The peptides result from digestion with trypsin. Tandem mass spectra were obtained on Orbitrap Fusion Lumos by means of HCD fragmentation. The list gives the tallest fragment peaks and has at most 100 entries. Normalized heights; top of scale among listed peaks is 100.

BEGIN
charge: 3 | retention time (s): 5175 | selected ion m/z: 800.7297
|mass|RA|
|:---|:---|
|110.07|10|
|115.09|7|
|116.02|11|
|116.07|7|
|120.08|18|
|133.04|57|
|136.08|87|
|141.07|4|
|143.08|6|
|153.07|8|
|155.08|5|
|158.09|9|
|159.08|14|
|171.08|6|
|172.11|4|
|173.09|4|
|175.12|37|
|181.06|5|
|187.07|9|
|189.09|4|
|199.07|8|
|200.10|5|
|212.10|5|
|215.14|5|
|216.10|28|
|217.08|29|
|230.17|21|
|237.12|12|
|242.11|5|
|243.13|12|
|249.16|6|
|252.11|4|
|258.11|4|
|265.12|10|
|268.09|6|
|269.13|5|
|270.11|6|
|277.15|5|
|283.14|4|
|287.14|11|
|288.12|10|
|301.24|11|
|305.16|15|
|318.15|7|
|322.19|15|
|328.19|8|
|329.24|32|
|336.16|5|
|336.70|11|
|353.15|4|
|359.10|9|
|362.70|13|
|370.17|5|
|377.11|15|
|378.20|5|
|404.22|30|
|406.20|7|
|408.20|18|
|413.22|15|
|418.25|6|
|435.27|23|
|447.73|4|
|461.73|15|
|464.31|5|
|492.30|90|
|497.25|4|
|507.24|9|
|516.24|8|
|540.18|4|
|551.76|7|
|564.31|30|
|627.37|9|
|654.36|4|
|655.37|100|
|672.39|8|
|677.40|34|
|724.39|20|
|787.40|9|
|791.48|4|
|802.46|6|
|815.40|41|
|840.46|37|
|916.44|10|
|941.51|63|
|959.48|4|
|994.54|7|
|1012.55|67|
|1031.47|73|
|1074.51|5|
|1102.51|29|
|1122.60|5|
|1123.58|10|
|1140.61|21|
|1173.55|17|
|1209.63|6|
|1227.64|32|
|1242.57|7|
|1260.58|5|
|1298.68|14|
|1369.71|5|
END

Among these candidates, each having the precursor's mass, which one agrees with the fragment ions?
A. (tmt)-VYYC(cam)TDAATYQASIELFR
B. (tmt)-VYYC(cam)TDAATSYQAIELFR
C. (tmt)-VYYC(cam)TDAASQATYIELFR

C = (tmt)-VYYC(cam)TDAASQATYIELFR. Matched b and y ions by option: 17 for A, 16 for B and 21 for C.

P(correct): 99%
Assigned peaks:
  115.09 int(AA-CO)
  120.08 immonium F
  133.04 immonium C(cam)
  136.08 immonium Y
  141.07 int(AS-H2O)
  143.08 int(AA)
  155.08 int(AT-H2O)
  158.09 y1-NH3
  159.08 int(AS)
  172.11 int(QA-CO)
  173.09 int(AT)
  175.12 y1
  187.07 int(DA)
  189.09 int(TD-CO)
  199.07 int(TD-H2O)
  200.10 int(QA)
  215.14 int(IE-CO)
  216.10 int(SQ)
  217.08 int(TD)
  230.17 tag ion
  237.12 int(TY-CO)
  243.13 int(IE)
  249.16 int(YI-CO)
  258.11 int(DAA)
  265.12 int(TY)
  269.13 int(ASQ-H2O)
  270.11 int(TDA-H2O)
  277.15 int(YI)
  287.14 int(ASQ)
  288.12 int(TDA)
  301.24 a1
  305.16 y2-NH3
  318.15 int(ATY-H2O)
  322.19 y2
  329.24 b1
  336.16 int(ATY)
  359.10 int(C(cam)TD-H2O)
  377.11 int(C(cam)TD)
  378.20 int(TYI)
  406.20 int(YIE)
  418.25 y3-NH3
  435.27 y3
  464.31 a2
  492.30 b2
  540.18 int(YC(cam)TD)
  564.31 y4
  627.37 a3
  655.37 b3
  677.40 y5
  787.40 a4
  815.40 b4
  840.46 y6
  916.44 b5
  941.51 y7
  994.54 y8-H2O
  1012.55 y8
  1031.47 b6
  1074.51 a7
  1102.51 b7
  1122.60 y9-H2O
  1123.58 y9-NH3
  1140.61 y9
  1173.55 b8
  1209.63 y10-H2O
  1227.64 y10
  1242.57 b9-H2O
  1260.58 b9
  1298.68 y11
  1369.71 y12